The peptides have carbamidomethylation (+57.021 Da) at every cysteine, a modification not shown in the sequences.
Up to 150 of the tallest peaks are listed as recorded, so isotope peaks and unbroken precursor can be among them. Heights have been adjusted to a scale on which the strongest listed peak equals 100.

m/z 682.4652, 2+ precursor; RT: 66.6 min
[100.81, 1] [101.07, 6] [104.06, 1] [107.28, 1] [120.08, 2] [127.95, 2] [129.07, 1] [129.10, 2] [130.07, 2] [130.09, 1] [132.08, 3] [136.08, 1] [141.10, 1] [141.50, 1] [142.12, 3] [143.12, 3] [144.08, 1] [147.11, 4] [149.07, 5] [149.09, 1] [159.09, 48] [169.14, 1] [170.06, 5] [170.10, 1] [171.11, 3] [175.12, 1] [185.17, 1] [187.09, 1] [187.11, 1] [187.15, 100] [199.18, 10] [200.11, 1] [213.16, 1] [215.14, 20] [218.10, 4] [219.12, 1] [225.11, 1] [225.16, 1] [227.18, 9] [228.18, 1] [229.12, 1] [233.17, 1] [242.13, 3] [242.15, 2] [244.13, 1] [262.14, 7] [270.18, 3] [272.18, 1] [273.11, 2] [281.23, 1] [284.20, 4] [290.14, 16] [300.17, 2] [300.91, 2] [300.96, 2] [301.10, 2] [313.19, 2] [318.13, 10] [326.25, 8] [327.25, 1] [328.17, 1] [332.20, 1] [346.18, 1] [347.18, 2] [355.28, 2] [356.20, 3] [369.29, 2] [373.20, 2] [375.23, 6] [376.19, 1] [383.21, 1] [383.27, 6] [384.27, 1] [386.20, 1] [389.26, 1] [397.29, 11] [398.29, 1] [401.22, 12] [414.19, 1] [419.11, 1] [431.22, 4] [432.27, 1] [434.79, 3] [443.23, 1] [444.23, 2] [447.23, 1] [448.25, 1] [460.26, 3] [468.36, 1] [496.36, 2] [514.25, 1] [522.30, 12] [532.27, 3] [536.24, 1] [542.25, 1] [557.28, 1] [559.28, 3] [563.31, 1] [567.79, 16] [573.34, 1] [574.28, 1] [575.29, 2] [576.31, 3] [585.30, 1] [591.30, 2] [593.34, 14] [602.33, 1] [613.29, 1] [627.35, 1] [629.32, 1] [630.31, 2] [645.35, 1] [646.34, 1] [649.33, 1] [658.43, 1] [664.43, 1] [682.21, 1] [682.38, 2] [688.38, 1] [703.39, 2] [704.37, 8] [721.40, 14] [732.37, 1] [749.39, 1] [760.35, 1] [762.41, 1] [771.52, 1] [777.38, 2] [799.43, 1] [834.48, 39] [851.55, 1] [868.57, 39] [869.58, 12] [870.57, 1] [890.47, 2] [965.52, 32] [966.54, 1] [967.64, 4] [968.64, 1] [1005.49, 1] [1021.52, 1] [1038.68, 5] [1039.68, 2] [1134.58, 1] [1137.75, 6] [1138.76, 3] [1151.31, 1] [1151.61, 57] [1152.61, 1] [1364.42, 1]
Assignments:
868.57: y8
869.58: y8 M+1
397.29: b4
199.18: a2
227.18: b2
326.25: b3
1137.75: y11
1038.68: y10
967.64: y9
434.79: y8++
1138.76: y11 M+1
369.29: a4
1039.68: y10 M+1
496.36: b5
327.25: b3 M+1
771.52: y7
398.29: b4 M+1
228.18: b2 M+1
468.36: a5
968.64: y9 M+1
851.55: y8-NH3
175.12: y1
658.43: y6
389.26: y3
Call: IIVAVPLGVLLTR
Probability correct: 40%
Alternative assignments: ILVAVPLGVLLTR (15%); anything else (45%)
The sequence fits with Ile and with Leu.
Observed mass: 1362.916 Da

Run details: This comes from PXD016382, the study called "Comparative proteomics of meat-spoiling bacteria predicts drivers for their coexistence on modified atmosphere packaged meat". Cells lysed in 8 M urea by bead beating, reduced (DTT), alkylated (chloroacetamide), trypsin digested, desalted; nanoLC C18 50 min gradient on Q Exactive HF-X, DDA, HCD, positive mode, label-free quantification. Proteins were proteolysed with trypsin. The spectra come from Q Exactive HF-X, and fragmentation was by HCD.